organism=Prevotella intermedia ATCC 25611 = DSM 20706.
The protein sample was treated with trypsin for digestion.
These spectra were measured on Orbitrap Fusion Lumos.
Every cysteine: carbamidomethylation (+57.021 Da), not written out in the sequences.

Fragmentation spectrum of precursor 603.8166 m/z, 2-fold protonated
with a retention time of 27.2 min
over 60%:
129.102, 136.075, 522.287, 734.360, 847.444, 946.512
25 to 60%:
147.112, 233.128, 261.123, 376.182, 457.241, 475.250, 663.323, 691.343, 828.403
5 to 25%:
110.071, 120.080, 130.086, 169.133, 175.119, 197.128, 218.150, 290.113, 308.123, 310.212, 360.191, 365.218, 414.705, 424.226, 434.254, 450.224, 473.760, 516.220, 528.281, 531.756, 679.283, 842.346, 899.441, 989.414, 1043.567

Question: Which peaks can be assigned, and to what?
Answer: 175.119 -> y1, 434.254 -> y3, 663.323 -> y5, 734.360 -> y6, 847.444 -> y7, 424.226 -> y7^2, 946.512 -> y8, 473.760 -> y8^2, 1043.567 -> y9, 522.287 -> y9^2, 261.123 -> b2, 360.191 -> b3, 233.128 -> a2, 169.133 -> internal PV-CO, 197.128 -> internal PV, 310.212 -> internal PVL, 136.075 -> imm Y

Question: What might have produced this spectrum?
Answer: YPVLANDMKR
Reliability: very strong, 99%
Looks chimeric with: GSYAHYYFAK, charge 2, m/z 603.78; its peaks: 147.112 -> y1, 218.150 -> y2, 308.123 -> b3, 365.218 -> y3, 516.220 -> b5, 528.281 -> y4, 679.283 -> b6, 691.343 -> y5, 828.403 -> y6, 842.346 -> b7, 899.441 -> y7, 989.414 -> b8